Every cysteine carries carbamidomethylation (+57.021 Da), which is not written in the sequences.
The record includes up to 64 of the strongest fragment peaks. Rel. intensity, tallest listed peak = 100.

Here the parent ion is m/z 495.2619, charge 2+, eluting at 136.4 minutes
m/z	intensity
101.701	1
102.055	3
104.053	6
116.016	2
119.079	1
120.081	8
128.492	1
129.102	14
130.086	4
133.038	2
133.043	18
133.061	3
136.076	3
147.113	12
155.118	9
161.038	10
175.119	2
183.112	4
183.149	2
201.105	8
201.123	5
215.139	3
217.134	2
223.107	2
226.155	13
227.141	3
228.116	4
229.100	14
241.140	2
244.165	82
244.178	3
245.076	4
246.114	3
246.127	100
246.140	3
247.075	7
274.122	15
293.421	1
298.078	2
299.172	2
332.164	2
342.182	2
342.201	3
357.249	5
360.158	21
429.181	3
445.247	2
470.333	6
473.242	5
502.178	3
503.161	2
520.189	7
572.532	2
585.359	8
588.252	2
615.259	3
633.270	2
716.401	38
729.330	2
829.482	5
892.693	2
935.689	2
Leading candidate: CIMDLLPK
Confidence in the match: 99%
Modifications: only the fixed ones | Error: +0.7 ppm | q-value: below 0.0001 | Protein: Protein phosphatase Mn(2+)-dependent 1K (PPM1K, Q8N3J5) | Protein positions: 145-152
Explained peaks:
y(1) +K	147.11
y(2) +P	244.17
y(3) +L	357.25
y(4) +L	470.33
y(5) +D	585.36
y(6) +M	716.40
y(7) +I	829.48
b(2) +CI	274.12
b(4) +MD	520.19
b(5) +L	633.27
y(1)-18	129.10
y(1)-17	130.09
y(2)-18	226.16
y(2)-17	227.14
b(4)-18	502.18
b(5)-18	615.26
a(1)	133.04
a(2)	246.13
int MD	247.08
int DLL	342.20
int IMD	360.16
int IMDL	473.24
immonium M	104.05

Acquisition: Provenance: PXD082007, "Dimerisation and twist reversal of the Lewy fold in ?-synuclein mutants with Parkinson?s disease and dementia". The sample under study is from Homo sapiens. Experimental condition: material: brain; extract: sarkosyl-insoluble fraction; clinical group: Parkinson's disease; method: label-free LC-MS/MS, Q Exactive Plus. Digestion enzyme: trypsin. Fragmented using HCD.